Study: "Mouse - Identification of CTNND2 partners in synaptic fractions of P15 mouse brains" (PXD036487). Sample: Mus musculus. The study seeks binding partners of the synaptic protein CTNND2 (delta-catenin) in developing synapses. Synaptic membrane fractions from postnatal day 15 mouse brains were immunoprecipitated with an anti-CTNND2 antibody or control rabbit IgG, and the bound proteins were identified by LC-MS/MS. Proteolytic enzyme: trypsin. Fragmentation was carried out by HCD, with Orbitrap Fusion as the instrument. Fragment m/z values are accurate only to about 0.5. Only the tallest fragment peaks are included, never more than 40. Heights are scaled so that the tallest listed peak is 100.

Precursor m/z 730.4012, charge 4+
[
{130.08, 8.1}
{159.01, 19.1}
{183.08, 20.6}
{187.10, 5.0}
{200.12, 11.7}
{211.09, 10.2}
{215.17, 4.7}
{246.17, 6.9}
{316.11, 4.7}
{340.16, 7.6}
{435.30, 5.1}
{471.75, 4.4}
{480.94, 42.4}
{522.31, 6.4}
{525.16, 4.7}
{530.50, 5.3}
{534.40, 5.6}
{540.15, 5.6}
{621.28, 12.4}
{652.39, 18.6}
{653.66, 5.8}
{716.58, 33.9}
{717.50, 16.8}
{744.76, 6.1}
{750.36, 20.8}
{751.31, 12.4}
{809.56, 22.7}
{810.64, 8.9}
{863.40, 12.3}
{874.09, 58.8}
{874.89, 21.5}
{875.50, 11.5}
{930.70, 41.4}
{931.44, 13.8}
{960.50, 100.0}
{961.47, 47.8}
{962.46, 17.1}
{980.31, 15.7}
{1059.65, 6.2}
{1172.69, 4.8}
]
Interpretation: AQLKGVRPDPLQQWELVPIEVFEAR
Match probability: 0.99
Alternative assignments: n/a
Mods: none | Chemical formula: C134H212N36O37 | Explained intensity: 78% | Cleavages seen: 12 of 24 | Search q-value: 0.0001 | Protein: Myotubularin-related protein 5 (Sbf1, Q6ZPE2) | Position in protein: 1333-1357 | Order not shown by the fragments: A1-Q2, L3-Q12, F22-E23, A24-R25
Identified fragments: 246.17 y2, 522.31 y4, 621.28 y5, 750.36 y6, 863.40 y7, 960.50 y8, 480.94 y8^2+, 1059.65 y9, 530.50 y9^2+, 1172.69 y10, 200.12 b2, 652.39 b12^2+, 435.30 b12^3+, 716.58 b13^2+, 809.56 b14^2+, 540.15 b14^3+, 874.09 b15^2+, 930.70 b16^2+, 980.31 b17^2+, 653.66 b17^3+, 183.08 b2-NH3, 159.01 immonium W, 751.31 y6 isotope, 961.47 y8 isotope